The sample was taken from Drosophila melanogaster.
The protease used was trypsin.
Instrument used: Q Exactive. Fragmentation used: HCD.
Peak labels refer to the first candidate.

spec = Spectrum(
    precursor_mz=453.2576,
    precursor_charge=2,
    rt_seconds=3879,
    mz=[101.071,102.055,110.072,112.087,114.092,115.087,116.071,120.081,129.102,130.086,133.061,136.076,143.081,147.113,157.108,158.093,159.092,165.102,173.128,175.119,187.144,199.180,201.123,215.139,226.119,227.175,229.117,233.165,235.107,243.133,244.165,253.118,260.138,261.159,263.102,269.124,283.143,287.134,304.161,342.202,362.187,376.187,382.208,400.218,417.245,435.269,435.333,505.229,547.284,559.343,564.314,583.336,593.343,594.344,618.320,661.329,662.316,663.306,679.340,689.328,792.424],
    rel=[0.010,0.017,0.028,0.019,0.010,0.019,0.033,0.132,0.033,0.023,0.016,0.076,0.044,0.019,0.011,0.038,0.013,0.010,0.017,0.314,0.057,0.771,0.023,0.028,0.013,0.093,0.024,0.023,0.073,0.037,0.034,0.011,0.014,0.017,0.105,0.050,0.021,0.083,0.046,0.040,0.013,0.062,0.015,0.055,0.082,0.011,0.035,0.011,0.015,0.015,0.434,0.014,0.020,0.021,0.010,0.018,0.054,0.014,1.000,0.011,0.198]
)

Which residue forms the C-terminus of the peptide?
Arginine (R)

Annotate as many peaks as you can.
175.119 -> y1, 304.161 -> y2, 417.245 -> y3, 564.314 -> y4, 679.340 -> y5, 792.424 -> y6, 227.175 -> b2, 342.202 -> b3, 157.108 -> y1-H2O, 158.093 -> y1-NH3, 287.134 -> y2-NH3, 400.218 -> y3-NH3, 547.284 -> y4-NH3, 661.329 -> y5-H2O, 662.316 -> y5-NH3, 199.180 -> a2, 201.123 -> ID-CO internal, 215.139 -> LE-CO internal, 229.117 -> ID internal, 233.165 -> FL-CO internal, 235.107 -> DF-CO internal, 243.133 -> LE internal, 261.159 -> FL internal, 263.102 -> DF internal, 376.187 -> IDF internal, 505.229 -> DFLE internal, 102.055 -> imm E, 112.087 -> imm R-NH3, 120.081 -> imm F

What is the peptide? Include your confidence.
LIDFLER
Certainty: 90%

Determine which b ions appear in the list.
b2 and b3.

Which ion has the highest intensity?
m/z 679.340, ion y5, the last 5 residues (DFLER), charge 1+.

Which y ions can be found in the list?
y1, y2, y3, y4, y5 and y6.